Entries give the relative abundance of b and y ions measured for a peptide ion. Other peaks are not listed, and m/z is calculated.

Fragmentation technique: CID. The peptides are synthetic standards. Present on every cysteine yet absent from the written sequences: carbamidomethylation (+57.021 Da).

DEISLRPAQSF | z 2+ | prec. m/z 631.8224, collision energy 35
245.08 9 b2+
253.12 11 y2+
358.16 7 b3+
381.18 2 y3+
445.19 4 b4+
505.77 5 b9++
509.79 13 y9++
549.27 100 y5+
558.28 6 b5+
705.37 22 y6+
714.38 64 b6+
818.45 7 y7+
882.47 4 b8+
905.48 24 y8+
1010.53 25 b9+
1018.57 4 y9+
1097.56 2 b10+

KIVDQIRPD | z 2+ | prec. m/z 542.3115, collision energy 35
231.10 12 y2+
242.19 6 b2+
314.67 2 y5++
341.25 6 b3+
387.20 14 y3+
427.27 9 b7++
456.28 48 b4+
475.79 3 b8++
478.26 4 y8++
500.28 16 y4+
584.34 3 b5+
628.34 62 y5+
697.42 8 b6+
743.37 41 y6+
842.44 100 y7+
853.53 22 b7+
955.52 48 y8+

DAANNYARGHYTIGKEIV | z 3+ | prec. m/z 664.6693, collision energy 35
187.07 2 b2+
231.17 12 y2+
244.66 2 y4++
258.11 10 b3+
329.71 4 y6++
360.21 4 y3+
372.15 4 b4+
461.77 4 y8++
467.21 2 b9++
486.19 8 b5+
488.31 12 y4+
530.30 32 y9++
535.74 66 b10++
545.33 32 y5+
558.81 12 y10++
617.27 100 b11++
636.86 20 y11++
649.26 46 b6+
658.41 12 y6+
667.80 8 b12++
672.38 8 y12++
720.29 4 b7+
724.34 48 b13++
752.85 60 b14++
753.91 76 y13++
759.46 62 y7+
810.93 40 y14++
816.90 82 b15++
867.95 88 y15++
876.40 10 b8+
881.42 98 b16++
903.47 64 y16++
922.52 38 y8+
933.42 12 b9+
937.96 70 b17++
938.99 24 y17++
1070.48 16 b10+
1116.60 2 y10+
1233.54 2 b11+

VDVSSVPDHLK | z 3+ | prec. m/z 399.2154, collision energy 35
215.10 21 b2+
305.17 49 y5++
314.17 5 b3+
354.71 6 y6++
441.74 29 y8++
488.24 9 b5+
491.27 100 y9++
512.28 3 y4+
548.79 35 y10++
587.30 3 b6+
609.34 43 y5+
708.40 1 y6+
795.44 2 y7+

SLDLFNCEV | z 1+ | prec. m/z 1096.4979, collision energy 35
316.15 2 b3+
407.16 10 y3+
429.23 3 b4+
521.20 34 y4+
576.30 11 b5+
668.27 34 y5+
690.35 26 b6+
781.35 26 y6+
850.38 61 b7+
896.38 30 y7+
979.42 100 b8+

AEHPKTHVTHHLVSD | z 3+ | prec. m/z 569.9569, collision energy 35
221.08 18 y2+
320.15 12 y3+
338.15 18 b3+
354.18 5 y6++
401.20 5 b7++
433.23 5 y4+
450.74 25 b8++
454.24 27 y8++
501.26 2 b9++
522.76 35 y9++
563.29 5 b5+
638.32 40 b11++
664.34 2 b6+
685.86 77 y12++
694.86 75 b12++
707.35 5 y6+
744.40 100 b13++
754.39 20 y13++
787.91 10 b14++
801.40 8 b7+
808.39 12 y7+
907.46 2 y8+

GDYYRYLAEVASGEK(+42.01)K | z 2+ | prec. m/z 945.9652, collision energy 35
317.22 10 y2+
446.26 2 y3+
503.28 6 y4+
590.31 16 y5+
655.28 5 b5+
661.35 20 y6+
696.88 1 y12++
760.42 16 y7+
778.41 3 y13++
818.35 3 b6+
859.94 100 y14++
872.91 2 b15++
889.46 10 y8+
917.45 2 y15++
931.43 12 b7+
960.50 10 y9+
1002.47 11 b8+
1073.58 5 y10+
1131.51 29 b9+
1230.58 28 b10+
1236.65 6 y11+
1301.62 25 b11+
1388.65 11 b12+
1445.67 4 b13+
1574.71 23 b14+
1744.82 7 b15+

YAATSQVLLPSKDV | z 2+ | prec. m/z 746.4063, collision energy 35
235.11 2 b2+
306.14 1 b3+
361.21 4 y3+
407.19 1 b4+
448.24 3 y4+
543.31 1 y10++
545.29 100 y5+
593.84 2 y11++
622.28 6 b6+
629.36 12 y12++
630.35 7 b12++
658.38 33 y6+
664.87 2 y13++
687.87 50 b13++
721.35 7 b7+
771.46 10 y7+
834.44 22 b8+
870.53 5 y8+
947.52 67 b9+
998.59 2 y9+
1044.57 5 b10+
1085.62 7 y10+
1131.60 4 b11+
1186.67 4 y11+
1257.70 5 y12+
1259.70 3 b12+

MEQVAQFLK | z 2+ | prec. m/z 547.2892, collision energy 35
261.09 33 b2+
389.15 33 b3+
535.32 67 y4+
606.36 100 y5+
705.43 67 y6+
833.49 100 y7+
834.38 33 b7+

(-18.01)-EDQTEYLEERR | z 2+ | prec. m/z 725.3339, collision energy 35
227.07 3 b2+
331.22 33 y2+
355.12 14 b3+
433.23 48 y6++
456.17 14 b4+
460.26 22 y3+
497.75 5 y7++
548.28 10 y8++
585.22 20 b5+
589.31 4 y4+
612.30 100 y9++
702.39 8 y5+
748.28 22 b6+
861.36 10 b7+
865.45 4 y6+
990.41 3 b8+
994.50 1 y7+
1275.55 17 b10+

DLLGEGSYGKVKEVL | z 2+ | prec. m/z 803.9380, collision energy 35
229.12 3 b2+
342.20 7 b3+
360.21 1 y3+
399.22 6 b4+
488.31 12 y4+
510.75 3 b10++
511.80 2 y9++
528.27 9 b5+
540.31 4 y10++
560.29 1 b11++
585.29 5 b6+
587.38 8 y5+
604.83 3 y11++
624.34 32 b12++
633.34 21 y12++
672.32 9 b7+
688.86 69 b13++
689.88 32 y13++
715.47 9 y6+
738.39 100 b14++
746.42 29 y14++
772.49 20 y7+
835.38 6 b8+
892.40 8 b9+
935.56 11 y8+
1020.50 7 b10+
1022.59 8 y9+
1079.61 29 y10+
1119.57 30 b11+
1208.65 6 y11+
1247.66 26 b12+
1265.67 18 y12+
1376.71 3 b13+
1378.76 2 y13+

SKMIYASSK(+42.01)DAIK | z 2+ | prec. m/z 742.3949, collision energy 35
216.13 4 b2+
331.23 6 y3+
347.17 9 b3+
347.68 1 b6++
391.20 2 b7++
446.26 4 y4+
460.26 24 b4+
569.31 1 y10++
577.28 4 b10++
612.80 5 b11++
616.37 8 y5+
623.32 21 b5+
634.83 1 y11++
669.34 4 b12++
694.36 24 b6+
698.88 7 y12++
703.40 14 y6+
781.39 9 b7+
790.43 40 y7+
861.47 54 y8+
868.42 5 b8+
1024.53 100 y9+
1038.53 4 b9+
1137.61 39 y10+
1153.56 15 b10+
1224.59 7 b11+
1268.66 43 y11+
1337.68 19 b12+

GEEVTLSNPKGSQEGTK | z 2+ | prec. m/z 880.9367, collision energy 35
305.18 1 y3+
316.11 7 b3+
415.18 6 b4+
466.25 1 y9++
516.23 7 b5+
523.27 2 y10++
562.28 1 y5+
566.78 6 y11++
600.30 2 b12++
623.33 2 y12++
629.31 13 b6+
664.33 1 b13++
673.85 11 y13++
706.34 3 y7+
716.35 13 b7+
723.38 13 y14++
728.85 1 b14++
787.90 14 y15++
807.88 2 b16++
830.39 2 b8+
834.43 2 y8+
852.43 15 y16++
931.48 2 y9+
1045.53 95 y10+
1132.56 100 y11+
1245.64 23 y12+
1346.69 25 y13+
1445.76 2 y14+

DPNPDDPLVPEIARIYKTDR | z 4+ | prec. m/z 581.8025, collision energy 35
327.13 1 b3+
454.59 100 y11+++
487.61 9 y12+++
511.79 1 y8++
539.21 1 b5+
557.66 12 y14+++
568.33 4 y9++
596.00 2 y15+++
632.85 3 y10++
634.34 2 y16+++
654.24 3 b6+
666.69 61 y17+++
681.38 55 y11++
682.35 78 y5+
704.71 9 y18+++
717.36 2 b19+++
730.91 10 y12++
751.29 6 b7+
835.98 3 y14++
864.37 22 b8+
893.50 1 y15++
963.44 13 b9+